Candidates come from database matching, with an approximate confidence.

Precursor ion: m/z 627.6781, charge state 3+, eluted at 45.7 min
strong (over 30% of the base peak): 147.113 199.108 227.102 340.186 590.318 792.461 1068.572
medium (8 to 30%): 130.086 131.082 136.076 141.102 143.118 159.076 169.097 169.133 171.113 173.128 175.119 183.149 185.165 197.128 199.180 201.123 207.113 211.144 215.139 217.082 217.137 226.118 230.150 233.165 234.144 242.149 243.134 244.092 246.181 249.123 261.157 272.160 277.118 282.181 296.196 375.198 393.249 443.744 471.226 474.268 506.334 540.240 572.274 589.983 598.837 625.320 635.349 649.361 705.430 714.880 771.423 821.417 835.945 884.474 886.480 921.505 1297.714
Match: IPEIMTKFESAQLFVK
Confidence in the match: 99%
Modifications: none
Precursor error: +0.4 ppm
Observed mass: 1880.012 Da
Order taken from the database: A11-Q12
Peak assignments: 340.19 -> b3, 147.11 -> y1, 1068.57 -> y9, 590.32 -> y10-NH3²⁺, 792.46 -> y7, 921.51 -> y8, 589.98 -> y15³⁺, 771.42 -> y13²⁺, 130.09 -> y1-NH3, 246.18 -> y2, 393.25 -> y3, 835.95 -> y14²⁺, 183.15 -> a2, 884.47 -> y15²⁺, 714.88 -> y12²⁺, 211.14 -> b2, 649.36 -> y11²⁺, 471.23 -> internal PEIM, 705.43 -> y6, 598.84 -> y10²⁺, 506.33 -> y4, 1297.71 -> y11, 572.27 -> internal PEIMT, 197.13 -> y3²⁺

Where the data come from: The specimen is from Aliivibrio salmonicida LFI1238. Experimental condition: strain: LFI1238; medium: minimal medium with 1% beta-chitin as sole carbon source; time: mid-exponential phase. Peptides were generated by digestion with trypsin. Tandem mass spectra were obtained on Q Exactive by means of HCD fragmentation.